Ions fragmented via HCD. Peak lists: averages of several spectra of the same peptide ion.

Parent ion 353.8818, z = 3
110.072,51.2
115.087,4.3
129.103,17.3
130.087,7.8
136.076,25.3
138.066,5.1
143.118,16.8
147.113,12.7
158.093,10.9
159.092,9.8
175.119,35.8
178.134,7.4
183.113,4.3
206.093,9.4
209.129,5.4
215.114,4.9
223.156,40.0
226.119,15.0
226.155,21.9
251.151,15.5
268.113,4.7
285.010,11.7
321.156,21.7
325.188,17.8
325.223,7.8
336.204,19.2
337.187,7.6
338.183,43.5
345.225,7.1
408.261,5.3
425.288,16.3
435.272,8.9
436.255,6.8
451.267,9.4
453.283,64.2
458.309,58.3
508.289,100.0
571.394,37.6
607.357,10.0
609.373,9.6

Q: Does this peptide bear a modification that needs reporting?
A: None.

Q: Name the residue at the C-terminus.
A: Arginine, written R.

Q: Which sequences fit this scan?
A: {"KPQVVGIYR": 0.99}

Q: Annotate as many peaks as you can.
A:
175.119 y1
338.183 y2
451.267 y3
508.289 y4
607.357 y5
226.155 b2
453.283 b4
609.373 b6
158.093 y1-NH3
321.156 y2-NH3
209.129 b2-NH3
336.204 b3-H2O
337.187 b3-NH3
435.272 b4-H2O
436.255 b4-NH3
425.288 a4
226.119 int. PQ
325.188 int. PQV
136.076 Y immonium